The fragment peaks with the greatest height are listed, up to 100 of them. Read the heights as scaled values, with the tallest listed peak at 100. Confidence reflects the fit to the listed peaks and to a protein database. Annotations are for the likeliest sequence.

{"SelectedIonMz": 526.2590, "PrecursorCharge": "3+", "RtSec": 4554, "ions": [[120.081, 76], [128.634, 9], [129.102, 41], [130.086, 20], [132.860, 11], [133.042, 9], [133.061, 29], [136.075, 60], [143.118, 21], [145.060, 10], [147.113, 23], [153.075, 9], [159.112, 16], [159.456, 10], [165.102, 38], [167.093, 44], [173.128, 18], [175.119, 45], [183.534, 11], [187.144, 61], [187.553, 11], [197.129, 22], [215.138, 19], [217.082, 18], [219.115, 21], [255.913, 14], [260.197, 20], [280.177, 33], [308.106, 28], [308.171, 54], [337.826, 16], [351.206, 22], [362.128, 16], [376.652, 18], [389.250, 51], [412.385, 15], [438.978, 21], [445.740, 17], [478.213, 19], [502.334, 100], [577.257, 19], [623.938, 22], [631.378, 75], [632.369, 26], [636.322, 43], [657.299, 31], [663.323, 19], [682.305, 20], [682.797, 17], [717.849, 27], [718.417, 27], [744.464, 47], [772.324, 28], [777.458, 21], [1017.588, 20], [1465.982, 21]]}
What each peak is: y1 (175.12) | y3 (389.25) | y4 (502.33) | y5 (631.38) | b2 (308.17) | b5 (657.30) | b6 (772.32) | b3-H2O^2+ (219.12) | a1 (167.09) | a2 (280.18) | imm(F) (120.08)
Best hit: H(+57.02)IFSDDSSELTIR
Certainty: 0.45
Next best: (+57.02)-HIFSDDSSELTIR 0.25
Measured neutral mass: 1575.755 Da

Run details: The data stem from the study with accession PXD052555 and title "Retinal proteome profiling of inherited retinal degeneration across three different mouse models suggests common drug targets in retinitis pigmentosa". Organism: Mus musculus. Sample conditions: material: retina; genotype: wild type; health: healthy; time: postnatal day 38; setting: dark rearing to postnatal day 28, then cyclic light rearing for 9 days; sex: male. The protease here was trypsin. Instrument and fragmentation method: Q Exactive, HCD.